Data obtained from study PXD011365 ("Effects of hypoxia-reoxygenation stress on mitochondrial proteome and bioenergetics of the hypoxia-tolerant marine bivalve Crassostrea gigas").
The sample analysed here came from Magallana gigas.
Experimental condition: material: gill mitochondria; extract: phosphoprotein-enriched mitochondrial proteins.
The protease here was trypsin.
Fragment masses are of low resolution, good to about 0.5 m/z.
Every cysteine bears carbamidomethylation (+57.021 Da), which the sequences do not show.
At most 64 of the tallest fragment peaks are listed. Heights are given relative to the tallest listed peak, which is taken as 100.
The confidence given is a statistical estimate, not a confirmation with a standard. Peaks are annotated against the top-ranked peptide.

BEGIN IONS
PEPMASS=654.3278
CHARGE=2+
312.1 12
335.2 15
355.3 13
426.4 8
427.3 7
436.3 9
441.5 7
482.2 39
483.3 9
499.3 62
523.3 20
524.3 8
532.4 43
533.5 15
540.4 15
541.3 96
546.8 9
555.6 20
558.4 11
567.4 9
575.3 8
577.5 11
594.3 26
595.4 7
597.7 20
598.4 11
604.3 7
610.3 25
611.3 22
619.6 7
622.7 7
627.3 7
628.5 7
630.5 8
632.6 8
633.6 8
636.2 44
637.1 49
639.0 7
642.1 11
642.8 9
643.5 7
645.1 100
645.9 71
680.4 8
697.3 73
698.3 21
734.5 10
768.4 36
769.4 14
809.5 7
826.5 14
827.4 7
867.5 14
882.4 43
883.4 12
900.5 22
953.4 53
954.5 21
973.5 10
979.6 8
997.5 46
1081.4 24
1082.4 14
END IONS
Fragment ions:
335.2  y2
355.3  b3
426.4  b4
482.2  y3
483.3  y3 isotope
523.3  b5-NH3
524.3  b5-NH3 isotope
540.4  b5
541.3  y9 2+
594.3  b6-NH3
595.4  b6-NH3 isotope
597.7  y10 2+
610.3  y4
645.1  p-H2O 2+
680.4  b7-H2O
697.3  y5
768.4  y6
769.4  y6 isotope
809.5  b8-NH3
826.5  b8
827.4  b8 isotope
882.4  y7
883.4  y7 isotope
953.4  y8
954.5  y8 isotope
973.5  b9
1081.4  y9
1082.4  y9 isotope
Top hit: ILQANASQFCR
P(correct): 0.99
Modified residues: only the fixed ones
Calculated monoisotopic mass: 1306.6452 Da
Explained intensity: 54%
Bond coverage: 9 of 10
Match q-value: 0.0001
Residues whose order the peaks leave open: C10-R11